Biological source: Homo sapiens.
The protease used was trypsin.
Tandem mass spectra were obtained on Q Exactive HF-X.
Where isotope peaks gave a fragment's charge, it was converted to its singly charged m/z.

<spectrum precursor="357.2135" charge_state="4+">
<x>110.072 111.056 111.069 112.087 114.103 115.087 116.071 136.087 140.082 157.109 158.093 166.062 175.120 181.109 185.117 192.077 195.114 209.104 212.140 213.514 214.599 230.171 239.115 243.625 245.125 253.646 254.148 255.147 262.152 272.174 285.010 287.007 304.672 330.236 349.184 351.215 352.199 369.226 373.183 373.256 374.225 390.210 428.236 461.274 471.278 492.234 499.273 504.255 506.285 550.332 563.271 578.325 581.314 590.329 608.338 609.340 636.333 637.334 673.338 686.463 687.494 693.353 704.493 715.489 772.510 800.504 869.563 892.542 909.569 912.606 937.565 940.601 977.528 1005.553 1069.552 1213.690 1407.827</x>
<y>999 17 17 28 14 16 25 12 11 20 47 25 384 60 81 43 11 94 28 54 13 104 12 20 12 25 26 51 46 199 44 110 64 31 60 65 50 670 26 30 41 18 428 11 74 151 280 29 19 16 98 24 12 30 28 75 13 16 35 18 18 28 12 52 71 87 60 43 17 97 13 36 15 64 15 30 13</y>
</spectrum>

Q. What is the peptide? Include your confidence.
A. (tmt)-QK(tmt)PGAHSSR (99%)

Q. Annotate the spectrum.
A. {"110.07": "imm H", "112.09": "imm R-NH3", "157.11": "y1-H2O", "158.09": "y1-NH3", "175.12": "y1", "230.17": "tag ion", "243.63": "y4++", "245.13": "y2-NH3", "262.15": "y2", "330.24": "a1", "349.18": "y3", "687.49": "a2", "715.49": "b2", "869.56": "b4", "912.61": "a5", "940.60": "b5"}

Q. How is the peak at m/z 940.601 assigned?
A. The m/z 940.601 peak is b5, meaning the first 5 residues (QKPGA), charge 1+.